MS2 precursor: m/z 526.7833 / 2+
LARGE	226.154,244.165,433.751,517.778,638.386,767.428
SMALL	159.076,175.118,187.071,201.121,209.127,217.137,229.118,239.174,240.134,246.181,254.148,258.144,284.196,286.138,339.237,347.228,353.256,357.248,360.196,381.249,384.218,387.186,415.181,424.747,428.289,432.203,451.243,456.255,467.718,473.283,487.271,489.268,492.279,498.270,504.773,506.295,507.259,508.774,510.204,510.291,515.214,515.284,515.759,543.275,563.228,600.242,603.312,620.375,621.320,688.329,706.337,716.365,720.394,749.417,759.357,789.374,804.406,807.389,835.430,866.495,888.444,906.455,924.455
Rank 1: GQ[Deamidated]VEKYTVK
Certainty: high, 99%
Modified residues: deamidation on Q2
Monoisotopic mass: 1051.5550 Da
Precursor error: -2.8 ppm
Intensity explained: 52%
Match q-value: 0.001
Observed mass: 1051.552 Da
Assigned peaks:
ion	m/z
y(2)	246.18
y(3)	347.23
y(4)	510.29
y(5)	638.39
y(6)	767.43
y(6)++	384.22
y(7)	866.50
y(7)++	433.75
y(8)++	498.27
b(2)	187.07
b(3)	286.14
b(4)	415.18
b(5)	543.28
b(6)	706.34
b(7)	807.39
b(8)	906.46
y(4)-H2O	492.28
y(5)-H2O	620.38
y(6)-H2O	749.42
y(7)-H2O++	424.75
y(8)-H2O++	489.27
b(6)-H2O	688.33
b(7)-H2O	789.37
b(8)-H2O	888.44
a(2)	159.08
a(3)	258.14
a(4)	387.19
a(5)	515.28
parent-H2O++	517.78
int TV	201.12
int Q[Deamidated]V	229.12

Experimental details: Peptides were produced with trypsin as the protease. The spectra come from LTQ Orbitrap Velos, and fragmentation was by CID.